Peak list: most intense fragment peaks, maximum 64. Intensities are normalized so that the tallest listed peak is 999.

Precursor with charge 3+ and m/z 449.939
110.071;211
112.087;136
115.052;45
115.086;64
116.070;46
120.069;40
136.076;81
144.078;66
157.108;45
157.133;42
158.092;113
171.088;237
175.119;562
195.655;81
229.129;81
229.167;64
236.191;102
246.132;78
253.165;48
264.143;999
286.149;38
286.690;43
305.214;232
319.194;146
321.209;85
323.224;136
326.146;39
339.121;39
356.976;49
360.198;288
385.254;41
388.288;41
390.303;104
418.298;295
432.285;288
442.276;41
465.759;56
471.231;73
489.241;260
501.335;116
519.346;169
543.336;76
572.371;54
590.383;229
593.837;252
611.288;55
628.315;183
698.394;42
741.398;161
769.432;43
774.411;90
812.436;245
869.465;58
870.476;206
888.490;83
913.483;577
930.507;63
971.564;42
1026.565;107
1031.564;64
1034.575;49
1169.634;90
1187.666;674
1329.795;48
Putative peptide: (tmtpro)-ITALREGQR - secure
Modified residues: a TMTpro tag on the N-terminus | Share of listed intensity explained: 44% | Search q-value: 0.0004 | Neutral mass: 1346.795 Da | Stretches of unproven order: L4-R5, G7-Q8
Labelled peaks: 112.087 (R-NH3 immonium); 157.108 (y1-H2O); 158.092 (y1-NH3); 175.119 (y1); 286.149 (y2-NH3); 305.214 (tag ion); 360.198 (y3); 390.303 (a1); 418.298 (b1); 442.276 (int(TALR)); 465.759 (y8++); 471.231 (y4-H2O); 489.241 (y4); 501.335 (b2-H2O); 519.346 (b2); 572.371 (b3-H2O); 590.383 (b3); 628.315 (y5-NH3); 741.398 (y6-NH3); 812.436 (y7-NH3); 913.483 (y8-NH3); 930.507 (y8)

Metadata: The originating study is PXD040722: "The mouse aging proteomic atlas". Sampled organism(s): Mus musculus. The sample: strain: C57BL/6J; genotype: wild type; mixed in run: ages 6, 15, 24 and 30 months. The enzyme used for digestion was trypsin. Acquisition instrument: Orbitrap Fusion Lumos.